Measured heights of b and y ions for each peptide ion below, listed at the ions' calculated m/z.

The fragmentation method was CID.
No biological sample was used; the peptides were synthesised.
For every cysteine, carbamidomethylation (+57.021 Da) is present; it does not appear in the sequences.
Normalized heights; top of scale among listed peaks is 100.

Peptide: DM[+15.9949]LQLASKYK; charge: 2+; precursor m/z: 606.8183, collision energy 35
263.0696 / 30 <b2>
310.1761 / 20 <y2>
376.1537 / 15 <b3>
438.2711 / 10 <y3>
475.7871 / 20 <y8++>
504.2122 / 15 <b4>
525.3031 / 35 <y4>
549.3048 / 100 <y9++>
596.3402 / 45 <y5>
617.2963 / 10 <b5>
688.3334 / 10 <b6>
709.4243 / 60 <y6>
775.3655 / 5 <b7>
837.4828 / 40 <y7>
950.5670 / 45 <y8>
1066.5238 / 15 <b9>

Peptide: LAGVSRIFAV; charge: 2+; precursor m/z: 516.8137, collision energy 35
185.1284 / 21 <b2>
189.1234 / 22 <y2>
242.1499 / 11 <b3>
303.1921 / 6 <y5++>
336.1918 / 19 <y3>
341.2183 / 22 <b4>
396.2423 / 5 <y7++>
422.7556 / 22 <b8++>
424.7531 / 14 <y8++>
428.2504 / 5 <b5>
449.2758 / 43 <y4>
458.2742 / 98 <b9++>
460.2716 / 22 <y9++>
584.3515 / 17 <b6>
605.3770 / 14 <y5>
692.4090 / 100 <y6>
697.4355 / 47 <b7>
791.4774 / 7 <y7>
844.5040 / 78 <b8>
848.4988 / 92 <y8>
915.5411 / 30 <b9>
919.5359 / 12 <y9>

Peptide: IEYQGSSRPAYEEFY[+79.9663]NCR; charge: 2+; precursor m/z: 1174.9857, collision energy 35
335.1496 / 1 <y2>
449.1925 / 4 <y3>
509.7513 / 1 <b9++>
534.2559 / 2 <b4>
591.2773 / 3 <b5>
626.8015 / 1 <b11++>
692.2222 / 6 <y4>
755.8441 / 3 <b13++>
765.3414 / 1 <b7>
792.8187 / 5 <y11++>
836.3347 / 7 <y12++>
839.2906 / 25 <y5>
879.8507 / 9 <y13++>
908.3615 / 19 <y14++>
921.4424 / 49 <b8>
950.8931 / 32 <b15++>
968.3332 / 3 <y6>
972.3907 / 7 <y15++>
1007.9146 / 2 <b16++>
1018.4952 / 7 <b9>
1053.9224 / 100 <y16++>
1087.9299 / 3 <b17++>
1089.5323 / 8 <b10>
1097.3757 / 8 <y7>
1118.4437 / 10 <y17++>
1252.5957 / 13 <b11>
1260.4391 / 10 <y8>
1331.4762 / 8 <y9>
1381.6383 / 23 <b12>
1428.5291 / 56 <y10>
1510.6809 / 18 <b13>
1584.6301 / 3 <y11>
1657.7493 / 7 <b14>
1671.6621 / 3 <y12>
1758.6942 / 1 <y13>
1900.7789 / 1 <b15>